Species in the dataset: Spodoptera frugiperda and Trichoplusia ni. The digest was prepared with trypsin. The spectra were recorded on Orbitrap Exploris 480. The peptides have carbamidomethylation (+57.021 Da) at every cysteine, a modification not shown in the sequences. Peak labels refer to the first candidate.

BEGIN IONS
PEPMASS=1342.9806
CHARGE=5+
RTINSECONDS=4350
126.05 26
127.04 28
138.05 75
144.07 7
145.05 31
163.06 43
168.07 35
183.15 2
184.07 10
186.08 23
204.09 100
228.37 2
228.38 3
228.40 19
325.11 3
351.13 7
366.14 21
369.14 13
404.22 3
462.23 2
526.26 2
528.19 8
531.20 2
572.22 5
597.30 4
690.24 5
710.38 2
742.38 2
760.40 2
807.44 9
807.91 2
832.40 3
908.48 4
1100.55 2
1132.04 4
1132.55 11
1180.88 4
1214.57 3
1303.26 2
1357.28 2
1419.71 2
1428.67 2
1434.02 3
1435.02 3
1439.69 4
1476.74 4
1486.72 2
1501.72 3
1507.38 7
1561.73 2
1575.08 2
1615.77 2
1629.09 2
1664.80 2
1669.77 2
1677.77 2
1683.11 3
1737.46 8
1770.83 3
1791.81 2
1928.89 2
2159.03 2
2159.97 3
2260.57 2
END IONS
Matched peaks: 526.26 (y4) | 597.30 (y5) | 710.38 (y6) | 807.44 (y7) | 404.22 (y7++) | 908.48 (y8) | 1476.74 (y13) | 462.23 (b4) | 138.05 (HexNAc fragment oxonium) | 144.07 (HexNAc fragment oxonium) | 168.07 (HexNAc-2H2O oxonium) | 186.08 (HexNAc-H2O oxonium) | 204.09 (HexNAc oxonium) | 366.14 (HexHexNAc oxonium) | 528.19 (Hex2HexNAc oxonium) | 1434.02 (Y1+++) | 1501.72 (Y2+++)
Sequence: SLNFTLTPDNFVNGSKDPMELYHGPEWVTPLATSYR carrying about 2612 Da of N-glycan of unsettled composition, taking the precursor as the M+2 isotope peak
Confidence: 90%
Measured neutral mass: 6709.867 Da